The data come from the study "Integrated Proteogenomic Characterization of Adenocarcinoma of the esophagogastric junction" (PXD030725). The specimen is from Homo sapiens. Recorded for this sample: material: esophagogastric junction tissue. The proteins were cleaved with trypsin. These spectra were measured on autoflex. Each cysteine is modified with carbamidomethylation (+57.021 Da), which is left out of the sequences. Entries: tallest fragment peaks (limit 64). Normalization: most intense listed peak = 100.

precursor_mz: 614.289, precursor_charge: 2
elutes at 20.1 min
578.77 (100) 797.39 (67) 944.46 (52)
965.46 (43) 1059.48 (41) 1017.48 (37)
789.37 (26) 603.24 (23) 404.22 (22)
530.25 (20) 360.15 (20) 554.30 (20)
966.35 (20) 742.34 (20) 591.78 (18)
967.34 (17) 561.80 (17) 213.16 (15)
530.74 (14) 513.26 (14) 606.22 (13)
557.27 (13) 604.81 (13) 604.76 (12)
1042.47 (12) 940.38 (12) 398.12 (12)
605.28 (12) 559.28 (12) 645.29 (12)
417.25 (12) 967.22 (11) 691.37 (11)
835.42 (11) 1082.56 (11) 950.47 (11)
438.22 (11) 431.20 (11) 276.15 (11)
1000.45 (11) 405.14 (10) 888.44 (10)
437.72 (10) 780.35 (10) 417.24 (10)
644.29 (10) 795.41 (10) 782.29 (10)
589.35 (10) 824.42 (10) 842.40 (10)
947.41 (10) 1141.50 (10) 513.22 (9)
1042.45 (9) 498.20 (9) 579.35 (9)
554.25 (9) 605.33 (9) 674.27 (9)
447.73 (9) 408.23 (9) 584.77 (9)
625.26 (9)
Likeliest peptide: APDFNEEHLR, firm, 99%
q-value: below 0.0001 | Protein: Dedicator of cytokinesis protein 8 (DOCK8, Q8NF50) | Species: Homo sapiens | Observed mass: 1226.563 Da
Marked peaks:
| m/z | ion |
|---|---|
| 360.15 | internal PDF |
| 408.23 | y3-NH3 |
| 431.20 | b4 |
| 530.25 | y8²⁺ |
| 554.30 | y4 |
| 578.77 | y9²⁺ |
| 603.24 | internal PDFNE |
| 605.28 | precursor-H2O²⁺ |
| 674.27 | b6 |
| 780.35 | y6-NH3 |
| 797.39 | y6 |
| 940.38 | b8 |
| 944.46 | y7 |
| 1042.45 | y8-NH3 |
| 1059.48 | y8 |